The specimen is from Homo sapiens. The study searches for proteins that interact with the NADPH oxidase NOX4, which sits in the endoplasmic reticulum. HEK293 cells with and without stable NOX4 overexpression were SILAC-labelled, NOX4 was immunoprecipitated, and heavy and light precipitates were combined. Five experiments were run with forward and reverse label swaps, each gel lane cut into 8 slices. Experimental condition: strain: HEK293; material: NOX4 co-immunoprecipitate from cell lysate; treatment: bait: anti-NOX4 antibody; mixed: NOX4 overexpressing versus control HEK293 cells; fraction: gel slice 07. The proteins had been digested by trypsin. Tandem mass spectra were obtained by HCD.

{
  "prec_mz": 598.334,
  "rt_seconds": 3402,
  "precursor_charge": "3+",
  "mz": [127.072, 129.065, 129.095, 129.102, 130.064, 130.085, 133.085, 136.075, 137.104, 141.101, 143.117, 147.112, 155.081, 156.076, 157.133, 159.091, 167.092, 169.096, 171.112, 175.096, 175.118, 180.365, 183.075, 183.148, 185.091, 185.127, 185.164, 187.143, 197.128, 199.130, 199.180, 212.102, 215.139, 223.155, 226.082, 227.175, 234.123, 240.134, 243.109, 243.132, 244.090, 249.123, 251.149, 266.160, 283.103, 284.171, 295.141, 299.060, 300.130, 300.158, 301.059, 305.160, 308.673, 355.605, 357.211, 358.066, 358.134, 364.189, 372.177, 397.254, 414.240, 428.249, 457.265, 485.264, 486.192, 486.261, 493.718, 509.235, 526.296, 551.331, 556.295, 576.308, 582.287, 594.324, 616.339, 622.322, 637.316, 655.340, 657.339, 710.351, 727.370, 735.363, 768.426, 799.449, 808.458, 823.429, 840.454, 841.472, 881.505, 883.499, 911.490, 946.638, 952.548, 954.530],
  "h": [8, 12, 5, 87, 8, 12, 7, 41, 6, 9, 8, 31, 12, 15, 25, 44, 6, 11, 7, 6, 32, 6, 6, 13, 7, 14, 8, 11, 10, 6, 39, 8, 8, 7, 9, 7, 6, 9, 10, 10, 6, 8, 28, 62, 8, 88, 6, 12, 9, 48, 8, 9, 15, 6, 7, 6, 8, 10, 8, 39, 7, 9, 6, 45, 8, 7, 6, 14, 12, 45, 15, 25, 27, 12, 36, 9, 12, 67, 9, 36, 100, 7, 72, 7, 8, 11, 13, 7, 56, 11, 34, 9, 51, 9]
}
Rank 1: KLDAGNQLALIEELHK with an M+1 precursor
Reliability: fairly high, 90%
Modified residues: none
Chemical formula: C79H134N22O25
Monoisotopic mass: 1790.9890 Da
Cleavages seen: 12 of 15
Observed mass: 1791.980 Da (M+1 peak)
Matched peaks:
| m/z | ion |
|---|---|
| 147.112 | y(1) +K |
| 284.171 | y(2) +H |
| 397.254 | y(3) +L |
| 199.130 | y(3) 2+ |
| 526.296 | y(4) +E |
| 655.340 | y(5) +E |
| 768.426 | y(6) +I |
| 881.505 | y(7) +L |
| 952.548 | y(8) +A |
| 357.211 | b(3) +KLD |
| 428.249 | b(4) +A |
| 300.158 | b(6) 2+ +GN |
| 727.370 | b(7) +Q |
| 364.189 | b(7) 2+ |
| 840.454 | b(8) +L |
| 911.490 | b(9) +A |
| 129.102 | y(1)-H2O |
| 130.085 | y(1)-NH3 |
| 266.160 | y(2)-H2O |
| 582.287 | b(6)-NH3 |
| 823.429 | b(8)-NH3 |
| 883.499 | a(9) |
| 129.065 | AG internal |
| 157.133 | LA-CO internal |
| 185.127 | LA internal |
| 199.180 | LI-CO internal |
| 215.139 | IE-CO internal |
| 223.155 | LH-CO internal |
| 227.175 | LI internal |
| 243.109 | NQ internal |
| 243.132 | IE internal |
| 244.090 | DAG internal |
| 251.149 | LH internal |
| 300.130 | GNQ internal |
| 358.134 | DAGN internal |
| 372.177 | IEE internal |
| 509.235 | EELH internal |